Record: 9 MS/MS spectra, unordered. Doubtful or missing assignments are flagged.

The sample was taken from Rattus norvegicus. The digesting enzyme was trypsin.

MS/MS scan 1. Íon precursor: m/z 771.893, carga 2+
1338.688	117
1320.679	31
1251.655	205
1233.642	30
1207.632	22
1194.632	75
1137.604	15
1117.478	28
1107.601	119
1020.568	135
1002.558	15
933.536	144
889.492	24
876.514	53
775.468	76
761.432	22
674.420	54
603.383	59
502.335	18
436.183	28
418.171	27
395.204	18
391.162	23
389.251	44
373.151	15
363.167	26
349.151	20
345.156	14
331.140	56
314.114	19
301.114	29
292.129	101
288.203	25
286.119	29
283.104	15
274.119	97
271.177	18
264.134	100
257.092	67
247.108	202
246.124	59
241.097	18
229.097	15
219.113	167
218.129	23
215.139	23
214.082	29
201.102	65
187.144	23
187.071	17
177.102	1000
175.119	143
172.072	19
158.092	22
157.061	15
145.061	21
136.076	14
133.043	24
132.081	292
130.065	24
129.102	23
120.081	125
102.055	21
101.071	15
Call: [Carbamidomethyl]-FSGSSSGTTATLTIR (leaning, 80%)
What each peak is: 177.102 is a1; 1251.655 is y13; 933.536 is y9; 175.119 is y1; 1020.568 is y10; 120.081 is imm. F; 1107.601 is y11; 1338.688 is y14; 292.129 is b2; 264.134 is a2; 274.119 is b2-H2O; 775.468 is y7; 1194.632 is y12; 603.383 is y5; 331.140 is b3-H2O; 674.420 is y6; 876.514 is y8; 389.251 is y3; 1320.679 is y14-H2O; 1233.642 is y13-H2O; 436.183 is b4; 418.171 is b4-H2O; 288.203 is y2; 215.139 is internal-TL; 187.144 is internal-TL-CO; 158.092 is y1-NH3; 145.061 is internal-SG; 349.151 is b3; 502.335 is y4; 271.177 is y2-NH3; 1002.558 is y10-H2O

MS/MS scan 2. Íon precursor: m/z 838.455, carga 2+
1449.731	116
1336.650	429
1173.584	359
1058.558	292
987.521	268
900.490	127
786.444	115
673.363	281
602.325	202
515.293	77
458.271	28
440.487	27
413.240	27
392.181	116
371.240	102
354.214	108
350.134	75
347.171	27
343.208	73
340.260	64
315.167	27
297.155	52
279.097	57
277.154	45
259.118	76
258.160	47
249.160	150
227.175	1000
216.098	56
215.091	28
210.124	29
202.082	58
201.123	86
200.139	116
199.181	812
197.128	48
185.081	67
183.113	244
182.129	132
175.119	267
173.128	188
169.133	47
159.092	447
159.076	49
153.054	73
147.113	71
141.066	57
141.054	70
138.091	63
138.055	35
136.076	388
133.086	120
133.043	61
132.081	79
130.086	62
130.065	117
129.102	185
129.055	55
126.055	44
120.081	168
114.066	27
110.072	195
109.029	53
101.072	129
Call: LLIYDASNLASGSPVR (leaning, 75%)
What each peak is: 227.175 is b2; 199.181 is a2; 1336.650 is y13; 136.076 is imm. Y; 1173.584 is y12; 1058.558 is y11; 673.363 is y7; 987.521 is y10; 175.119 is y1; 602.325 is y6; 249.160 is internal-IY-CO; 900.490 is y9; 392.181 is internal-IYD; 1449.731 is y14; 786.444 is y8; 354.214 is y3-NH3; 371.240 is y3; 515.293 is y5; 350.134 is internal-YDA; 340.260 is b3; 202.082 is internal-SN; 279.097 is internal-YD; 141.066 is internal-AS-H2O; 216.098 is internal-ASG; 297.155 is internal-SNL-H2O; 159.076 is internal-AS; 197.128 is internal-PV; 169.133 is internal-PV-CO; 277.154 is internal-IY; 458.271 is y4; 315.167 is internal-SNL

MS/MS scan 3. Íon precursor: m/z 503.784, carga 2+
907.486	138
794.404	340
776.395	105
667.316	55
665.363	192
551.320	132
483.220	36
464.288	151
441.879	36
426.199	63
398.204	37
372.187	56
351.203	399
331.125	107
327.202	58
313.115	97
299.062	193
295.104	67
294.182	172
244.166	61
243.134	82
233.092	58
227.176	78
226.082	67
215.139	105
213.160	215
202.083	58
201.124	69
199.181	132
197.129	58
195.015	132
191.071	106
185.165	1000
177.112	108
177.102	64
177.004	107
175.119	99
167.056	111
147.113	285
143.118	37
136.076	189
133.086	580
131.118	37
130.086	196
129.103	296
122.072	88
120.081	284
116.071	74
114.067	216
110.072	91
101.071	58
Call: VLENSLGFK (confident, 99%)
Chemical formula: C46H75N11O14
What each peak is: 185.165 is a2; 351.203 is y3; 794.404 is y7; 129.103 is y1-H2O; 147.113 is y1; 120.081 is imm. F; 213.160 is b2; 130.086 is y1-NH3; 665.363 is y6; 294.182 is y2; 464.288 is y4; 907.486 is y8; 551.320 is y5; 331.125 is internal-ENS; 215.139 is internal-LE-CO; 776.395 is y7-H2O; 313.115 is internal-ENS-H2O; 243.134 is internal-LE; 201.124 is internal-SL; 202.083 is internal-NS; 372.187 is internal-NSLG

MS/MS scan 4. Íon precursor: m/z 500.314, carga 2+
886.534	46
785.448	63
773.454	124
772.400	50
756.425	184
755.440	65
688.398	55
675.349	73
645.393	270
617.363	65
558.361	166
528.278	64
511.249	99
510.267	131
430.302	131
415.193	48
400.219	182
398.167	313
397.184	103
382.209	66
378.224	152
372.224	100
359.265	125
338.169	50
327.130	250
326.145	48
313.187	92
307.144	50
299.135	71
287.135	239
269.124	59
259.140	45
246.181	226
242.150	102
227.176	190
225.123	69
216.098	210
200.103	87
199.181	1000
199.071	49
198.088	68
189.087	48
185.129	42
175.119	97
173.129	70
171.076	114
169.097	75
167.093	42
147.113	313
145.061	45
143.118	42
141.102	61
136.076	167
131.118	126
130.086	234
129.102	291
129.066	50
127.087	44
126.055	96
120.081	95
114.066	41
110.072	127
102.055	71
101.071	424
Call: LLQSGAALVK (confident, 99%)
Chemical formula: C45H82N12O13
From protein: Ig-like domain-containing protein (A0ABK0L975)
Protein positions: 4-13
What each peak is: 199.181 is a2; 101.071 is imm. Q; 147.113 is y1; 129.102 is y1-H2O; 645.393 is y7; 287.135 is internal-SGAA; 130.086 is y1-NH3; 246.181 is y2; 216.098 is internal-SGA; 227.176 is b2; 756.425 is y8-NH3; 558.361 is y6; 378.224 is y8-H2O²⁺; 430.302 is y4; 359.265 is y3; 773.454 is y8; 313.187 is internal-GAAL; 200.103 is internal-GAA; 198.088 is internal-SGA-H2O; 755.440 is y8-H2O; 886.534 is y9

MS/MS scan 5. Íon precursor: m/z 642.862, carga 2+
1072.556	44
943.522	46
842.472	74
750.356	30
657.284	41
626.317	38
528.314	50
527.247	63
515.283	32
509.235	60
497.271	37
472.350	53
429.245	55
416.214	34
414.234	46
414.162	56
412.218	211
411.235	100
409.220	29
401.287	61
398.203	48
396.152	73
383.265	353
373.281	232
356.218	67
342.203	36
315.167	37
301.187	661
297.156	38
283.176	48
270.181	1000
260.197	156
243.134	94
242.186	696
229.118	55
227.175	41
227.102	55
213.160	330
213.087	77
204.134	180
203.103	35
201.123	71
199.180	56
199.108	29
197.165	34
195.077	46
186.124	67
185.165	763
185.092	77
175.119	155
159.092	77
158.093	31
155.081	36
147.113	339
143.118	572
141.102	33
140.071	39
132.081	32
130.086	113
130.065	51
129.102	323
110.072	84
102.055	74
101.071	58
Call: LVETGGSLVQPGK (confident, 99%)
Chemical formula: C56H97N15O19
From protein: Ig-like domain-containing protein (A0ABK0LMD1)
Protein positions: 11-23
What each peak is: 185.165 is a2; 301.187 is y3; 147.113 is y1; 213.160 is b2; 129.102 is y1-H2O; 412.218 is y4-NH3; 204.134 is y2; 130.086 is y1-NH3; 411.235 is y4-H2O; 102.055 is imm. E; 842.472 is y9; 186.124 is y2-H2O; 101.071 is imm. Q; 429.245 is y4; 528.314 is y5; 283.176 is y3-H2O; 943.522 is y10; 1072.556 is y11; 626.317 is b7-H2O; 315.167 is internal-GGSL; 342.203 is b3

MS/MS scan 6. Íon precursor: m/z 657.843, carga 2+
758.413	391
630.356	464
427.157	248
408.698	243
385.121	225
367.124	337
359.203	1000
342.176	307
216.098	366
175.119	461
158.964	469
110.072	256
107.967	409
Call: NTNNLQTGIPSR (fairly confident, 90%)
Chemical formula: C53H91N19O20
What each peak is: 359.203 is y3; 630.356 is y6; 175.119 is y1; 758.413 is y7; 216.098 is b2; 342.176 is y3-NH3; 427.157 is b4-NH3

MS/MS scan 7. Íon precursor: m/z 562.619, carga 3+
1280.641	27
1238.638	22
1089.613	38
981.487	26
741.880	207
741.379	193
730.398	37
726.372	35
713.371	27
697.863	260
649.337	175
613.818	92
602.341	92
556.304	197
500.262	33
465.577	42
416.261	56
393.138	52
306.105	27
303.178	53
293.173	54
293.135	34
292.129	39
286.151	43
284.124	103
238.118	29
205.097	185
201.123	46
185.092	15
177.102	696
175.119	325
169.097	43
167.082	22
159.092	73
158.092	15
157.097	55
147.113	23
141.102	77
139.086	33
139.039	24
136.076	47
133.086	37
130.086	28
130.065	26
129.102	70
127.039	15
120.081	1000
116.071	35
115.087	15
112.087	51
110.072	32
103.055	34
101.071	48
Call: GFSPADIFVQWLQR with a sodium ion in place of a proton (+21.982 Da) (unlocalised) (fairly confident, 90%)
What each peak is: 120.081 is imm. F; 177.102 is a2; 175.119 is y1; 697.863 is y11²⁺; 741.880 is y12²⁺ 13C; 741.379 is y12²⁺; 205.097 is b2; 649.337 is y10²⁺; 613.818 is y9²⁺; 602.341 is y4; 141.102 is internal-PA-CO; 159.092 is imm. W; 416.261 is y3; 157.097 is internal-SP-CO; 303.178 is y2; 393.138 is internal-SPAD[Cation:Na]; 112.087 is imm. R-NH3; 101.071 is imm. Q; 169.097 is internal-PA; 286.151 is y2-NH3; 465.577 is y11³⁺; 292.129 is b3; 1089.613 is y8; 730.398 is y5; 1280.641 is y10-NH3; 306.105 is internal-PAD[Cation:Na]; 713.371 is y5-NH3; 167.082 is internal-SP-H2O; 185.092 is internal-SP; 158.092 is y1-NH3

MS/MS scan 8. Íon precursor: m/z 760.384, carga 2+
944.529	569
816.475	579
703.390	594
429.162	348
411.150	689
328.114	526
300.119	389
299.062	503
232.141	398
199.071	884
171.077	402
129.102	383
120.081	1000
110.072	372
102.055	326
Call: [Delta:H(2)C(2)]-DGETFQLMNLLGR (fairly confident, 85%)
From protein: RCG31965 (Mup5, A6KDY3)
Protein positions: 129-141
What each peak is: 120.081 is imm. F; 199.071 is b2; 411.150 is b4-H2O; 703.390 is y6; 816.475 is y7; 944.529 is y8; 328.114 is b3; 171.077 is a2; 232.141 is y2; 300.119 is a3; 429.162 is b4; 102.055 is imm. E

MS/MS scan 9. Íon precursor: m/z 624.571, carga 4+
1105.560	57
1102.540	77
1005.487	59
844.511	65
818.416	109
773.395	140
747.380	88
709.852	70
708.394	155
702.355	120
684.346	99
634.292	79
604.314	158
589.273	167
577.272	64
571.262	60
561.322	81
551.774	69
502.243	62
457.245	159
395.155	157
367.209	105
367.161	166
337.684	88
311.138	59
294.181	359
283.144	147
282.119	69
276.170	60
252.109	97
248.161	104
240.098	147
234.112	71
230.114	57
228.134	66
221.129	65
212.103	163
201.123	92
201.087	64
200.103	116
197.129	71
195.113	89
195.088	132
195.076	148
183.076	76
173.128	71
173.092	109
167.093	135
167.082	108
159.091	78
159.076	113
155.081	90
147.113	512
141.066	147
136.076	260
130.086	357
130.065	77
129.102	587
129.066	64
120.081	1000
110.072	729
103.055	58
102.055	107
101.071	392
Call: EALGH[Carbamidomethyl]SIAQLNAQHNHIFYFK (doubtful, 20%); or [Carbamidomethyl]-EALGHSIAQLNAQHNHIFYFK (doubtful, 5%); or [Carbamidomethyl]-EALGHSIAQLNAQHNHLFYFK (doubtful, 5%)
What each peak is, assuming the first: 120.081 is imm. F; 110.072 is imm. H; 129.102 is y1-H2O; 147.113 is y1; 101.071 is imm. Q; 294.181 is y2; 130.086 is y1-NH3; 136.076 is imm. Y; 457.245 is y3; 604.314 is y4; 283.144 is b5²⁺; 200.103 is internal-AQ; 173.092 is a2; 818.416 is b8-H2O; 102.055 is a1; 252.109 is internal-GH[Carbamidomethyl]; 201.123 is internal-SI; 747.380 is b7-H2O; 634.292 is b6-H2O; 183.076 is b2-H2O; 173.128 is internal-SI-CO; 709.852 is y11²⁺; 282.119 is internal-H[Carbamidomethyl]S; 228.134 is internal-LN; 201.087 is b2; 276.170 is y2-H2O; 311.138 is internal-FY; 1105.560 is y8